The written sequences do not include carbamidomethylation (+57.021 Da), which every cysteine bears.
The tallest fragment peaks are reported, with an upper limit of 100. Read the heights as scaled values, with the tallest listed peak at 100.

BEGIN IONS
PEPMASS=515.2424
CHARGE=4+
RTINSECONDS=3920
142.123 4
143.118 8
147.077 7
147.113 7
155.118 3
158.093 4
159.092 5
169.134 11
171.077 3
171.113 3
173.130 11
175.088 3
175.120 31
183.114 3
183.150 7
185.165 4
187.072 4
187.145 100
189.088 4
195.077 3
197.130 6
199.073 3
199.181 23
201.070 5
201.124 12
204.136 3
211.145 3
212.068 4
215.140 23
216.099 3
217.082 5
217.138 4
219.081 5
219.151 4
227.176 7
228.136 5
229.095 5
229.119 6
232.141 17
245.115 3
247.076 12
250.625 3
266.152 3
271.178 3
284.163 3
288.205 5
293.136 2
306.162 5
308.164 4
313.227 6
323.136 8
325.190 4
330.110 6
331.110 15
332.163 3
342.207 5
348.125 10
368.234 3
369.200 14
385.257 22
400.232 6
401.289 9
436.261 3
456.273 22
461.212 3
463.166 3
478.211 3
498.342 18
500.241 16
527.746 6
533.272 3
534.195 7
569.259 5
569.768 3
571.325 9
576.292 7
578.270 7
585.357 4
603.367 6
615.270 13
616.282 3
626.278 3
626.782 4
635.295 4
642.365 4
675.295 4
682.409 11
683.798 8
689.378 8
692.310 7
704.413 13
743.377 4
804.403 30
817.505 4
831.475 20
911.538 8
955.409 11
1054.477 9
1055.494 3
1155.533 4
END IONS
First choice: TLMDTINNTVN[Ammonia-loss]DKDMHGR
Posterior probability: 70%
Lower-ranked matches: none in contention
Observed mass: 2056.940 Da
Interpreted peaks: 158.093 y1-NH3 | 175.120 y1 | 187.145 a2 | 197.130 b2-H2O | 215.140 b2 | 232.141 y2 | 250.625 y4++ | 348.125 internal MDT | 369.200 y3 | 461.212 b4 | 478.211 y8++ | 500.241 y4 | 527.746 y9++ | 569.259 y10-H2O++ | 578.270 y10++ | 615.270 y5 | 626.278 y11-H2O++ | 626.782 y11-NH3++ | 635.295 y11++ | 683.798 y12-NH3++ | 692.310 y12++ | 955.409 y8 | 1054.477 y9 | 1155.533 y10

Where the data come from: The study covers Candidatus Kuenenia stuttgartensis and Candidatus Brocadia sapporoensis. Sample conditions: material: enrichment culture biomass. Enzyme: trypsin. The peptide ions were fragmented by HCD; the mass spectrometer was Q Exactive.